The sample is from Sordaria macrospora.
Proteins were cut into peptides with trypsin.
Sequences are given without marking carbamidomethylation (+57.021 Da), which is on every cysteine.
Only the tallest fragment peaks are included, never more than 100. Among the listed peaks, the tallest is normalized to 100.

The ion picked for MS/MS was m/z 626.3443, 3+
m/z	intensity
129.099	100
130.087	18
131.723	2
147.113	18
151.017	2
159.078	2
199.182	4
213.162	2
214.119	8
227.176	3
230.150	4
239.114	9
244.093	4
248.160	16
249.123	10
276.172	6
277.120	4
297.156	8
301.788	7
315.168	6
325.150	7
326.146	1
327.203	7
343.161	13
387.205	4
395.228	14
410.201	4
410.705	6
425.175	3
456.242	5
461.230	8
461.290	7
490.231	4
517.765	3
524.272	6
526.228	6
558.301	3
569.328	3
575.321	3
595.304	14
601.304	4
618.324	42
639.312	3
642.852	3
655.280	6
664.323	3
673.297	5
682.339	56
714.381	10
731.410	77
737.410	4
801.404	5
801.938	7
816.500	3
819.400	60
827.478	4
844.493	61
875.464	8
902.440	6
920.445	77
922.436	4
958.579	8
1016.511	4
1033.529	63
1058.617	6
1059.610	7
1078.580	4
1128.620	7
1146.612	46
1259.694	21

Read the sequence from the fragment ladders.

The precursor appears at m/z 626.3443 with charge 3+; its neutral mass is 1876.011 Da.

Series: y; read from: C-terminus; start: water plus a proton (19.018):
y1 147.113: +128.095 = K
y2 248.160: +101.047 = T
y3 395.228: +147.068 = F
y4 524.272: +129.044 = E
y5 595.304: +71.032 = A
y6 682.339: +87.035 = S
y7 819.400: +137.061 = H
y8 920.445: +101.045 = T
y9 1033.529: +113.084 = L/I
y10 1146.612: +113.083 = L/I
y11 1259.694: +113.082 = L/I
Remainder from the last y ion to MH+: 617.32 = a stretch of undetermined residues

With a proton (1.007) as the starting point, the b ladder from the N-terminus reads:
b2 276.172: +275.165 = a gap that could be F + K
b 618.324: +342.152 = a stretch of undetermined residues
b 731.410: +113.086 = L/I
b 844.493: +113.083 = L/I
b 1058.617: +214.124 = a gap that could be L/I + T

These steps get as far as [gap 275.165][gap 342.152]LLLTHSAEFTK, leaving the gaps open. Each L may be isoleucine.

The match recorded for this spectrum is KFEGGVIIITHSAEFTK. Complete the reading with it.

- KF: calculated 275.163, observed 275.165
- EGGV: calculated 342.154, observed 342.152
Peptide mass: 1876.009 Da (calculated).

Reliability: 99%
Peak identities: 731.410 b7, 920.445 y8, 1033.529 y9, 844.493 b8, 819.400 y7, 682.339 y6, 1146.612 y10, 618.324 b6, 1259.694 y11, 130.087 y1-NH3, 147.113 y1, 248.160 y2, 595.304 y5, 395.228 y3, 343.161 int. EGGV, 714.381 b7-NH3, 249.123 int. FT, 239.114 int. TH, 214.119 int. GGV, 327.203 int. GGVI, 524.272 y4, 902.440 y8-H2O, 1058.617 b10, 276.172 b2, 601.304 b6-NH3, 199.182 int. II-CO, 1016.511 y9-NH3, 244.093 int. EGG, 277.120 int. FE, 387.205 b3-H2O, 230.150 y2-H2O, 410.201 y7 2+, 227.176 int. II, 816.500 a8, 664.323 y6-H2O, 425.175 int. HSAE, 159.078 int. SA, 326.146 int. THS